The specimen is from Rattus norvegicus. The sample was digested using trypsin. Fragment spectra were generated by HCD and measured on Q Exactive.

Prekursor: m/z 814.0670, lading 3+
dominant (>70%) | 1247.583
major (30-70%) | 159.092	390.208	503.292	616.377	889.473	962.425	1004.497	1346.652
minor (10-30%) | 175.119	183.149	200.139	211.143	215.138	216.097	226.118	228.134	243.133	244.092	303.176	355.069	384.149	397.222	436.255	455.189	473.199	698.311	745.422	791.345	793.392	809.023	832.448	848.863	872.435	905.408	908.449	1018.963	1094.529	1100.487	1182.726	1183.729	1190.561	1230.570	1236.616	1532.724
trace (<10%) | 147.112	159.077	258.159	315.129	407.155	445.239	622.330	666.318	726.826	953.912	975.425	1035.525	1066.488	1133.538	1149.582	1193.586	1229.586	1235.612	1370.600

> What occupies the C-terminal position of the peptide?
It is arginine (R).

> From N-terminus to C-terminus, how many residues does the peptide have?
Residue count: 24.

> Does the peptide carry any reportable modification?
No, there is none to report.

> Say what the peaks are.
- 159.077: b2
- 159.092: W immonium
- 175.119: y1
- 183.149: PL-CO internal
- 211.143: PL internal
- 215.138: EL-CO internal
- 216.097: b3
- 226.118: PQ internal
- 243.133: EL internal
- 244.092: GGE internal
- 303.176: y2
- 315.129: AGGE internal
- 384.149: b5-H2O
- 390.208: y3
- 397.222: PLW internal
- 436.255: PQPL internal
- 445.239: y8++
- 455.189: b6-H2O
- 473.199: b6
- 503.292: y4
- 616.377: y5
- 622.330: PQPLW internal
- 698.311: b8
- 745.422: y6
- 832.448: y7
- 872.435: y8-NH3
- 889.473: y8
- 908.449: b10
- 1004.497: y9
- 1094.529: b11
- 1133.538: y10
- 1190.561: y11
- 1193.586: b12
- 1229.586: y12-H2O
- 1230.570: y12-NH3
- 1247.583: y12
- 1346.652: y13
- 1532.724: y14

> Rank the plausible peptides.
SAGGEAPQPLWVGGEDGSELISQR, confident, 99%

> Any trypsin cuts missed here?
Missed cleavages: none.